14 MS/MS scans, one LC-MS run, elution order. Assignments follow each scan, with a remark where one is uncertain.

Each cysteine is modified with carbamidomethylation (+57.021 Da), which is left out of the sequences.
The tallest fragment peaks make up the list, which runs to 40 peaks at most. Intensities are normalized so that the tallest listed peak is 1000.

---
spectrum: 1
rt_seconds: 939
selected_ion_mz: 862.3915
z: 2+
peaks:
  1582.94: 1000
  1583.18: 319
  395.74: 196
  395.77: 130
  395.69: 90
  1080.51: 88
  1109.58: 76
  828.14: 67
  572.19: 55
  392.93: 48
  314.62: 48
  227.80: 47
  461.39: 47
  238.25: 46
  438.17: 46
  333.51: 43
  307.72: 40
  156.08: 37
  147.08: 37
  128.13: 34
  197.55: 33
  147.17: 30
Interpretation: no reliable match

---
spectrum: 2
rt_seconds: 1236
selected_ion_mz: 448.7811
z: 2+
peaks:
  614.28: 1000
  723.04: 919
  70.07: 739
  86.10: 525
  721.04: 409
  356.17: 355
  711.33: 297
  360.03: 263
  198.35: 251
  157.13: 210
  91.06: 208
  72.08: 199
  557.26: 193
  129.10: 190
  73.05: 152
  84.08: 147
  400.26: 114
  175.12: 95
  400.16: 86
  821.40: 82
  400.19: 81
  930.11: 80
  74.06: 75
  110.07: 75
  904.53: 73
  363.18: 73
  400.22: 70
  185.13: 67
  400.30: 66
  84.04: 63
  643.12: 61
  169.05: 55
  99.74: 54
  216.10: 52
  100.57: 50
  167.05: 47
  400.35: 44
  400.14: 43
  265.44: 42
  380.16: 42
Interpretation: unknown

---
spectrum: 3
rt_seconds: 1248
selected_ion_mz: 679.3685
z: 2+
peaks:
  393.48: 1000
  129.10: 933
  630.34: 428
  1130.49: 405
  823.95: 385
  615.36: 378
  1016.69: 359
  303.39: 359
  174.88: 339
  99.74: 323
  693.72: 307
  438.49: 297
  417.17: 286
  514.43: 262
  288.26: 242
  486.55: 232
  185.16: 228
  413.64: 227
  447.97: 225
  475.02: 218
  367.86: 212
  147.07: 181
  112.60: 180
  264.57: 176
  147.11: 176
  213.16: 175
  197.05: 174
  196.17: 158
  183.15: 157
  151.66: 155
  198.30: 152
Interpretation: unidentified

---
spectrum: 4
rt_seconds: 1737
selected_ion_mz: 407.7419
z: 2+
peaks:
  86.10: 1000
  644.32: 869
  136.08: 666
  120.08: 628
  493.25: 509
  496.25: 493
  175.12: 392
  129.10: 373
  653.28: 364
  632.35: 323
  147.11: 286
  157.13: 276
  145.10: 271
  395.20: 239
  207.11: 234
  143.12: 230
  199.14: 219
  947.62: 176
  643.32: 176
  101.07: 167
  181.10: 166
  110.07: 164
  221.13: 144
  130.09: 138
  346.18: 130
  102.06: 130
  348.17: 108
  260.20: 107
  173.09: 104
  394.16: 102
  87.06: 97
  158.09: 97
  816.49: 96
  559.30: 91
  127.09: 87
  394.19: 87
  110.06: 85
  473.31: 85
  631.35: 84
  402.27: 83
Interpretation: no reliable match

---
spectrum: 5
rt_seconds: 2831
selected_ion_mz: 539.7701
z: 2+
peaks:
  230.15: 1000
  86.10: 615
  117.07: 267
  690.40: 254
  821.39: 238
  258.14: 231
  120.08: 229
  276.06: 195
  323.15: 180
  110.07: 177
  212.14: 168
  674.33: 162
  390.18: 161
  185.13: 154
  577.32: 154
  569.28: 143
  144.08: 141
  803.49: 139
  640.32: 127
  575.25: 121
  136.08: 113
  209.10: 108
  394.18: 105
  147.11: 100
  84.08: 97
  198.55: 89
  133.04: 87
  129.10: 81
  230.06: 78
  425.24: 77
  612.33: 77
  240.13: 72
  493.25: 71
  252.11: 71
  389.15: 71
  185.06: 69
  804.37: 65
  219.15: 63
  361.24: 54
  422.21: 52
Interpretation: none found

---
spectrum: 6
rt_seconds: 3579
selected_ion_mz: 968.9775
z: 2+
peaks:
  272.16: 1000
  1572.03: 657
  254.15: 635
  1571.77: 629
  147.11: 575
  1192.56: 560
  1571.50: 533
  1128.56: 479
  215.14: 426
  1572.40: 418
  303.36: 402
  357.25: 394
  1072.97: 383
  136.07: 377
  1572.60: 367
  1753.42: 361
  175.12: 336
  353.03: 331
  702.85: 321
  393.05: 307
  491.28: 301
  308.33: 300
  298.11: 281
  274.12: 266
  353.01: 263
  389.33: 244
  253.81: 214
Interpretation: ITGIVCTPDM[Oxidation]GWVVSASK, probability 80%; something unlisted, probability 20%
Fragment ions: 147.11: y1, 491.28: y5, 1192.56: y11, 215.14: b2, 272.16: b3, 1128.56: y11-CH4SO, 254.15: b3-H2O

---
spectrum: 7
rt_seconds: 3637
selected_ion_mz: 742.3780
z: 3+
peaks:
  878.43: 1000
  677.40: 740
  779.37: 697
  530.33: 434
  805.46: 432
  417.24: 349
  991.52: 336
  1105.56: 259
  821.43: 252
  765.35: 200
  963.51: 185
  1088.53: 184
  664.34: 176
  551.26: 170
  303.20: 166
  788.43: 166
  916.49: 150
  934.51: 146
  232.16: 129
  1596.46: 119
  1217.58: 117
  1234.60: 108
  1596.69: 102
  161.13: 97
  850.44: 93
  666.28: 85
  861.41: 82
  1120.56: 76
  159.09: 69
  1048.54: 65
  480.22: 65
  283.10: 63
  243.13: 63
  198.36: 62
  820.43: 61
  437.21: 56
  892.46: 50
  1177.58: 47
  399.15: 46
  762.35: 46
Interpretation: ENLVNLQSEVNSELRSHTR, probability 60%; something unlisted, probability 40%
Fragment ions: 664.34: y11^2, 991.52: y17^2, 1048.54: y18^2

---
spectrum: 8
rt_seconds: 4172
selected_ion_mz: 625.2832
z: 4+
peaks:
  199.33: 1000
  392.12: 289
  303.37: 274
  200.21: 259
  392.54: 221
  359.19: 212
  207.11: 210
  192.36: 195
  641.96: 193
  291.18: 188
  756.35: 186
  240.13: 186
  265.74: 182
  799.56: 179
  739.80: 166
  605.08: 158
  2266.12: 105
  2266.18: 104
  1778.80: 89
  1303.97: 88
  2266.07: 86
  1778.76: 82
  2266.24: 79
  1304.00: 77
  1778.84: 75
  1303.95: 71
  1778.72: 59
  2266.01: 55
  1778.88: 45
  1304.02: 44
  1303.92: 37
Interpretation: no peptide assigned

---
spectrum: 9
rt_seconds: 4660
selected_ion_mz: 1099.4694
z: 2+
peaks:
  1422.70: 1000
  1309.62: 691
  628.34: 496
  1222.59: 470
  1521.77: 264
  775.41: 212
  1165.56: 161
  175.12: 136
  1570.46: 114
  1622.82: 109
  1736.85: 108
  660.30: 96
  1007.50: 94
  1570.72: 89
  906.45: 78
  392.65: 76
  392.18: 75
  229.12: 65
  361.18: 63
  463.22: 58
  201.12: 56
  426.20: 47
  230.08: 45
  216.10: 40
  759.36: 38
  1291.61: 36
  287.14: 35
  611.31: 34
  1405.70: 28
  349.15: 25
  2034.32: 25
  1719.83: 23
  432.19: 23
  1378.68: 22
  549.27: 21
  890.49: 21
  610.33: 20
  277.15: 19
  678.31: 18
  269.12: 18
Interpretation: no confident match
Part of the spectrum fits: DLYANTVLSGGTTMFPGIADR, charge 2, m/z 1100.04; its peaks: 175.12: y1, 229.12: b2, 361.18: y3, 392.18: b3, 463.22: b4, 628.34: y6, 678.31: b6, 775.41: y7, 906.45: y8, 1007.50: y9, 1165.56: y11, 1222.59: y12, 1309.62: y13, 1422.70: y14, 1521.77: y15, 1622.82: y16

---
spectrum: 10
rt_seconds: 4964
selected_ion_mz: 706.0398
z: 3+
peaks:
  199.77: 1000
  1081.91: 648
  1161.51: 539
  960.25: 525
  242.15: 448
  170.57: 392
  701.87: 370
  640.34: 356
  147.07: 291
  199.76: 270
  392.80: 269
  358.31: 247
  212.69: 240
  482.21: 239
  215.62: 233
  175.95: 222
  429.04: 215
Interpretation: unknown

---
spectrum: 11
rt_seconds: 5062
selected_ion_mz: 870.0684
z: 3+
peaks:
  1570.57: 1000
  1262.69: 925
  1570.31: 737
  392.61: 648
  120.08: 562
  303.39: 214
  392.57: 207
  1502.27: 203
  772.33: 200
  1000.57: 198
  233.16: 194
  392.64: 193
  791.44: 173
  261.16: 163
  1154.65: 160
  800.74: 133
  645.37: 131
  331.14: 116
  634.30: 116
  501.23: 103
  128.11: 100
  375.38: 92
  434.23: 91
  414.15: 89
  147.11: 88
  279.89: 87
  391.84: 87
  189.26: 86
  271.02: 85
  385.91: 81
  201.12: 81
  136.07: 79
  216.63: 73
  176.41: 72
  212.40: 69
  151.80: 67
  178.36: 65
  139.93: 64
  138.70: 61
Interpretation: none found

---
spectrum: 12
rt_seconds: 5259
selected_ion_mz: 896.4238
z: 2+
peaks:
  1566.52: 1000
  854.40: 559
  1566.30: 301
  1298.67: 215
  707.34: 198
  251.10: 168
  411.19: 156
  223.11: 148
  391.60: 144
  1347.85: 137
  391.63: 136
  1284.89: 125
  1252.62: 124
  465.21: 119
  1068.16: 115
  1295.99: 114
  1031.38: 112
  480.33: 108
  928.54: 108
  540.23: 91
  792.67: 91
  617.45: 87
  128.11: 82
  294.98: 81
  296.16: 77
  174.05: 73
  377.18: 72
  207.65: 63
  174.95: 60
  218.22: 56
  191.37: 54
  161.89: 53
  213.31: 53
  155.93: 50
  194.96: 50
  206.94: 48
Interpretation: no peptide assigned

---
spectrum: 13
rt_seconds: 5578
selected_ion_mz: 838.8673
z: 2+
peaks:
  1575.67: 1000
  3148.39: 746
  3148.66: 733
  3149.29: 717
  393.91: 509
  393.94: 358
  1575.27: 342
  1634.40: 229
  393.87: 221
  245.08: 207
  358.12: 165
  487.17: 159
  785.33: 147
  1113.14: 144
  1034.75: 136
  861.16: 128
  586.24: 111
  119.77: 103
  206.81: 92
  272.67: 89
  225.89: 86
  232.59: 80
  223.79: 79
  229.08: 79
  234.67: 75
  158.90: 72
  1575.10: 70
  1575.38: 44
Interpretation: no reliable match

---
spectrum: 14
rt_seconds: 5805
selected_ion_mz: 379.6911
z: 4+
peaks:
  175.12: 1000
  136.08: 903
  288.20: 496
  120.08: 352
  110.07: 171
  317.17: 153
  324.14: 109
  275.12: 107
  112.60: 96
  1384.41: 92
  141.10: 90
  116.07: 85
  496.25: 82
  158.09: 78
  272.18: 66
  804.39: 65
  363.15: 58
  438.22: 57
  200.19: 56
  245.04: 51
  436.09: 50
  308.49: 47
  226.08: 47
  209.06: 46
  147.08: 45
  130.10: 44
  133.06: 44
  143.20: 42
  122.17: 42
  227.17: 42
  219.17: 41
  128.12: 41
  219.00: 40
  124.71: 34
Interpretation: no confident match

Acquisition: The sample under study is from Schistosoma mansoni. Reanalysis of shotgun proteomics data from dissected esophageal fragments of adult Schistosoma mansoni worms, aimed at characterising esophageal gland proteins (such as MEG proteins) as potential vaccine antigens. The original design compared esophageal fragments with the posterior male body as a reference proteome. Experimental condition: material: esophageal fragment of adult worm; time: adult, 45 days after mouse infection. Digestion enzyme: trypsin. Acquisition was done on Q Exactive HF.